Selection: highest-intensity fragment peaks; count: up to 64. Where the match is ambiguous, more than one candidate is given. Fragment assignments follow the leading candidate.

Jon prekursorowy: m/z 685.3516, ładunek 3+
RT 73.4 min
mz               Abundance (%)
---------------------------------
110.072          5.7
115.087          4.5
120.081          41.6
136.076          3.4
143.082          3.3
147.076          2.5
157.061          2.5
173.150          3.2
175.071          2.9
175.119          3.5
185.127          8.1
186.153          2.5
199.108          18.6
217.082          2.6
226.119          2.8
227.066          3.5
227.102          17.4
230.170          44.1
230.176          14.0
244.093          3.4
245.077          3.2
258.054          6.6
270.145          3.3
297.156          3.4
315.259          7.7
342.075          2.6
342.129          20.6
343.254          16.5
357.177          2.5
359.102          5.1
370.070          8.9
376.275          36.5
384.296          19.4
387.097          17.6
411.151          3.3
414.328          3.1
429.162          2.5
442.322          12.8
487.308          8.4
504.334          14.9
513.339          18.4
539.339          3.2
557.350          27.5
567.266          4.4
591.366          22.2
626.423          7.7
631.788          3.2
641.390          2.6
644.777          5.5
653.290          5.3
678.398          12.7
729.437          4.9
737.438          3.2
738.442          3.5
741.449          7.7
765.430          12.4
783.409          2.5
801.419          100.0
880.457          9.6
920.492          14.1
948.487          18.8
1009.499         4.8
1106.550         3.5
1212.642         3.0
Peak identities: 376.275: y1, 504.334: y2, 591.366: y3, 678.398: y4, 765.430: y5, 880.457: y6, 1009.499: y7, 1106.550: y8, 343.254: b1, 442.322: b2, 557.350: b3, 801.419: b5, 948.487: b6, 487.308: y2-NH3, 539.339: b3-H2O, 783.409: b5-H2O, 315.259: a1, 414.328: a2, 920.492: a6, 147.076: int SS-CO, 157.061: int SS-H2O, 175.071: int SS, 199.108: int PE-CO, 217.082: int DE-CO, 227.066: int DE-H2O, 227.102: int PE, 245.077: int DE, 342.129: int PED, 429.162: int PEDS, 120.081: immonium F, 230.170: whole tag
ID: [+229.1629]-LVDEDFPEDSSSQK[+229.1629]
Estimated probability: 99%
Modified residues: a TMT 6/10/11-plex tag on the N-terminus and a TMT 6/10/11-plex tag on K14 | Explained intensity: 72% | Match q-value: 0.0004 | Precursor neutral mass: 2053.033 Da | Order not fixed by the main ion series: E4-D5

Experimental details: Derived from Homo sapiens. For digestion, trypsin was used. Peptides were fragmented with HCD and the spectra were recorded on Q Exactive HF.